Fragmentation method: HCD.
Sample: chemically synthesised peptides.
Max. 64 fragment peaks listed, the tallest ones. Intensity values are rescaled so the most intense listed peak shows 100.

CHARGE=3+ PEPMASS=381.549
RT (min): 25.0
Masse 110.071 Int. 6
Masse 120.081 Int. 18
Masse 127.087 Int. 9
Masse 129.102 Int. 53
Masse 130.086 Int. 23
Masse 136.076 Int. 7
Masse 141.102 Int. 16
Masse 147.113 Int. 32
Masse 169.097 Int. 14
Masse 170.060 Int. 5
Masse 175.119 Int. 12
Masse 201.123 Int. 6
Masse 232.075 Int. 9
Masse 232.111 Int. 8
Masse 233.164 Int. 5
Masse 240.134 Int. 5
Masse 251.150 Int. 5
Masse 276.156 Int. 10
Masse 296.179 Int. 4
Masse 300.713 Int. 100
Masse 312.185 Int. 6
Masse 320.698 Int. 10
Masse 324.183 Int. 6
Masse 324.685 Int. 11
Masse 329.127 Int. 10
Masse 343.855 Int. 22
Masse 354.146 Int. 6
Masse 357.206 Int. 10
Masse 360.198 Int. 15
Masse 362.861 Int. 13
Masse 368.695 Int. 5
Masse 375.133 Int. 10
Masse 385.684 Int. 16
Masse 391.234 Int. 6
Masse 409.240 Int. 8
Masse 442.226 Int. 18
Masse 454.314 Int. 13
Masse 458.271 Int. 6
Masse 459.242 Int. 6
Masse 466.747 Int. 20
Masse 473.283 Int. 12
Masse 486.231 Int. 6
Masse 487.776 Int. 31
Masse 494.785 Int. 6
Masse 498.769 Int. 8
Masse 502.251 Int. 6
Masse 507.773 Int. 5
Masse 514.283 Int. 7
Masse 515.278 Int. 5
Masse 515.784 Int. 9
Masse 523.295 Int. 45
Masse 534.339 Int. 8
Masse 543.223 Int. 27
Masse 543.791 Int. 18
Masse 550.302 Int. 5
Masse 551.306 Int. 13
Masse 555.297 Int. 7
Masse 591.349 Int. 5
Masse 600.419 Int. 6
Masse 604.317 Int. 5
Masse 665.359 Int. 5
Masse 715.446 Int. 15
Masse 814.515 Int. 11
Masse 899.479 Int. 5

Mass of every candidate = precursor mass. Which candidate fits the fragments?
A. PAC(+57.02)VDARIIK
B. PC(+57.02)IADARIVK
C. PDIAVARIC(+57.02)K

A, which is PAC(+57.02)VDARIIK. How many b and y ions does each candidate match? 13 for A, 3 for B and 5 for C.

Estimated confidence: firm
Ions assigned:
129.102 → y1-H2O
130.086 → y1-NH3
141.102 → a2
147.113 → y1
169.097 → b2
232.075 → internal AC(+57.02)
300.713 → y5²⁺
329.127 → b3
375.133 → internal C(+57.02)VD
385.684 → b7²⁺
442.226 → b8²⁺
454.314 → internal ARII
487.776 → y8²⁺
498.769 → b9²⁺
523.295 → y9²⁺
543.223 → b5
600.419 → y5
715.446 → y6
814.515 → y7